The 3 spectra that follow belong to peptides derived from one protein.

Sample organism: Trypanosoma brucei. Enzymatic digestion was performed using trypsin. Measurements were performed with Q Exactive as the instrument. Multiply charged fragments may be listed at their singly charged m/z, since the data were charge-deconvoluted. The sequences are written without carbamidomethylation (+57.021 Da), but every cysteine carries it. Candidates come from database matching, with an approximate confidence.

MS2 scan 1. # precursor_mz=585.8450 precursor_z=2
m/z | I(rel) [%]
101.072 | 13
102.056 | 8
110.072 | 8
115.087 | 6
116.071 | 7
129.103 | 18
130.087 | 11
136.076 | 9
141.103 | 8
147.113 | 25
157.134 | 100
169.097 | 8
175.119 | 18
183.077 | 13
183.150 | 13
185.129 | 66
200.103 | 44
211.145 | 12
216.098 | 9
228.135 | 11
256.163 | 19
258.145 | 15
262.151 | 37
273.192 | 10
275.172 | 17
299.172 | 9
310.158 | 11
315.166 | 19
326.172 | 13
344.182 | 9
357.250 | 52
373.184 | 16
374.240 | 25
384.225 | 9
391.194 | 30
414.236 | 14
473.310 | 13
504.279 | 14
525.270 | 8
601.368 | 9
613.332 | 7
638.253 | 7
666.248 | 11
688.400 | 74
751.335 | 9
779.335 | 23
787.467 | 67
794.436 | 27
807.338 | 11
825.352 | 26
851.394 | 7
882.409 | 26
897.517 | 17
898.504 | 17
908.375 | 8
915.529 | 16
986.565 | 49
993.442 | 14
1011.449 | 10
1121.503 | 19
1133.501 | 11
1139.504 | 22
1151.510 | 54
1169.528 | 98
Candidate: AIAQVSQVVQK (prob. 99%)
Peak assignments:
* 101.072 = immonium Q
* 129.103 = y1-H2O
* 130.087 = y1-NH3
* 147.113 = y1
* 157.134 = a2
* 185.129 = b2
* 256.163 = b3
* 258.145 = y2-NH3
* 275.172 = y2
* 299.172 = AQV internal
* 315.166 = QVS internal
* 374.240 = y3
* 384.225 = b4
* 414.236 = VSQV internal
* 473.310 = y4
* 601.368 = y5
* 688.400 = y6
* 787.467 = y7
* 897.517 = y8-H2O
* 898.504 = y8-NH3
* 915.529 = y8
* 986.565 = y9

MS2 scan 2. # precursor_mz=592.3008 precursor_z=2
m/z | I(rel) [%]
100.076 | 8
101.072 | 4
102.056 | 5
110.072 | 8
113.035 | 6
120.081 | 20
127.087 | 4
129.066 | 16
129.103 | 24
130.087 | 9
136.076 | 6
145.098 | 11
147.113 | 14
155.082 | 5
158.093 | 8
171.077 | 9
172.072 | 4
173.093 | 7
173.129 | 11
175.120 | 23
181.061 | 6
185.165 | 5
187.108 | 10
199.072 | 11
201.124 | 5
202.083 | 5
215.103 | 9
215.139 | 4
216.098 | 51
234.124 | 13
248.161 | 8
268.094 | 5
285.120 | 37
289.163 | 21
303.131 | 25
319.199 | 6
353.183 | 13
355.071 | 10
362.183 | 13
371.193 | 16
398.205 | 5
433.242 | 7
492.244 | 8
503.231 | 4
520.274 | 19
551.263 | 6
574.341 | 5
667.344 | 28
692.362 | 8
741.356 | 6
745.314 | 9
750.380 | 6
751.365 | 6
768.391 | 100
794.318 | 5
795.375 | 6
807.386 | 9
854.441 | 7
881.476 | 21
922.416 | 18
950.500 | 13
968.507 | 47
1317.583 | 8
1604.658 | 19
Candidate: TNSITFSNATK (prob. 99%)
Peak assignments:
* 120.081 = immonium F
* 129.103 = y1-H2O
* 130.087 = y1-NH3
* 145.098 = AT-CO internal
* 147.113 = y1
* 155.082 = AT-H2O internal
* 173.093 = AT internal
* 173.129 = SI-CO internal
* 199.072 = b2-NH3
* 201.124 = SI internal
* 202.083 = NS internal
* 215.139 = IT internal
* 216.098 = b2
* 248.161 = y2
* 285.120 = b3-H2O
* 303.131 = b3
* 319.199 = y3
* 398.205 = b4-H2O
* 433.242 = y4
* 520.274 = y5
* 667.344 = y6
* 750.380 = y7-H2O
* 751.365 = b7
* 768.391 = y7
* 881.476 = y8
* 950.500 = y9-H2O
* 968.507 = y9

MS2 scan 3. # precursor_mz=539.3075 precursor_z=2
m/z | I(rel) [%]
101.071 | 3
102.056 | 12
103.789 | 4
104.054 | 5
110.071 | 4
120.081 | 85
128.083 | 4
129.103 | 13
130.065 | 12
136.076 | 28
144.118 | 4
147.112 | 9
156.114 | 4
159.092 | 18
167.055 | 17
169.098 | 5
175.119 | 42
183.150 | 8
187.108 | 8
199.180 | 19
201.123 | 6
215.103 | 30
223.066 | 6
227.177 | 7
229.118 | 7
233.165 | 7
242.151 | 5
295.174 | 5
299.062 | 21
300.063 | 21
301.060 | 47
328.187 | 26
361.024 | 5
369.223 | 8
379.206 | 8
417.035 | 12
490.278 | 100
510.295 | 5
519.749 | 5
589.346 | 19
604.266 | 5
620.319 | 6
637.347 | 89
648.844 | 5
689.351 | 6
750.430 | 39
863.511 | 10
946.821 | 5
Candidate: VDLLFPAFR (prob. 99%)
Peak assignments:
* 120.081 = immonium F
* 169.098 = PA internal
* 175.119 = y1
* 187.108 = a2
* 199.180 = LL-CO internal
* 201.123 = DL-CO internal
* 215.103 = b2
* 227.177 = LL internal
* 229.118 = DL internal
* 328.187 = b3
* 490.278 = y4
* 620.319 = y5-NH3
* 637.347 = y5
* 750.430 = y6
* 863.511 = y7

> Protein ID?
Eukaryotic translation initiation factor 3 subunit A (Tb07.2F2.320, Q57VK2).

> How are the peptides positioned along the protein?
VDLLFPAFR (69-77), AIAQVSQVVQK (417-427), TNSITFSNATK (496-506).

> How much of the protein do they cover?
31 of 762 residues, which is 4%.